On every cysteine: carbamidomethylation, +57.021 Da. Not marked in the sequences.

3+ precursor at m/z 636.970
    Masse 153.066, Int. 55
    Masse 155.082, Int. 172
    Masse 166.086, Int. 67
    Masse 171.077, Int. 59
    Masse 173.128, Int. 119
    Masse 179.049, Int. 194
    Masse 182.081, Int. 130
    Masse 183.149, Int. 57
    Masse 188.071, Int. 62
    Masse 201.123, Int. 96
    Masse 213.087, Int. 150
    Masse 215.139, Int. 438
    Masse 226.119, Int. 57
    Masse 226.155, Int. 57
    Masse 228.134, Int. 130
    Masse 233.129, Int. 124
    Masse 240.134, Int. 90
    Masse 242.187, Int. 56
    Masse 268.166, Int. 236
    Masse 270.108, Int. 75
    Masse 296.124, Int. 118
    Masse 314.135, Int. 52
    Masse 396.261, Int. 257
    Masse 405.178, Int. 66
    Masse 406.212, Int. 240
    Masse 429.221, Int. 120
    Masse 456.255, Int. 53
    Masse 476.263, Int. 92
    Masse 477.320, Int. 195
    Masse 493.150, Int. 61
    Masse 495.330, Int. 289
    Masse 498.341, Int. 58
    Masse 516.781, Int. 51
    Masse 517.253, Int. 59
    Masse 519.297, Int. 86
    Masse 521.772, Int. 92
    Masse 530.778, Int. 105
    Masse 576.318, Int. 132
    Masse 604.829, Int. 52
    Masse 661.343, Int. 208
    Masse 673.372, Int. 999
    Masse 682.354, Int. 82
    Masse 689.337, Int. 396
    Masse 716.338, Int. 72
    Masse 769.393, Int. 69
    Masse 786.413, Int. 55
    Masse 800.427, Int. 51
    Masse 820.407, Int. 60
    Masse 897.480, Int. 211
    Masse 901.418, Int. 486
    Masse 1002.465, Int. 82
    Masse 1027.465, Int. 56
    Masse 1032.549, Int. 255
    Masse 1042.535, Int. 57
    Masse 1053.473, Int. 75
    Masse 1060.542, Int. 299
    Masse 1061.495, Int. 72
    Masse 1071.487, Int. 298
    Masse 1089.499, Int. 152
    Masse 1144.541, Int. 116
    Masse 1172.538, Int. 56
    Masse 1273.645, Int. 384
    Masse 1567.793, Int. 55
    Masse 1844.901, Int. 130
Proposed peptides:
  GQSRPYPDTSM[Oxidation]PGIKVC | firm
Molecular formula: C80H129N23O27S2
Theoretical neutral mass: 1907.8870 Da
Backbone bonds with an ion: 10 of 16
Protein's organism: Caenorhabditis elegans
Observed mass: 1907.888 Da
Annotated peaks:
179.05 y1
268.17 int. PGI
296.12 int. PDT-H2O
314.14 int. PDT
396.26 int. PGIK
406.21 y3
429.22 b4
495.33 int. PGIKV
519.30 y4
576.32 y5
661.34 a6
673.37 y6
689.34 b6
820.41 y7
901.42 b8
1002.47 b9
1071.49 b10-H2O
1089.50 b10
1172.54 b11-CH4SO
1567.79 b15-CH4SO

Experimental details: Sampled organism(s): Caenorhabditis elegans. Sample conditions: strain: syp-4::ha(ie29); gfp::cosa-1(meIs8); genotype: HA-tagged SYP-4, GFP-tagged COSA-1; material: meiotic nuclei from germline; time: young adult (48 hours after L1); medium: peptone-enriched nematode growth medium with E. coli OP50; treatment: bait: anti-HA antibody (SYP-4::HA); extract: anti-HA immunoprecipitation, in-gel digestion. Proteins were digested with chymotrypsin.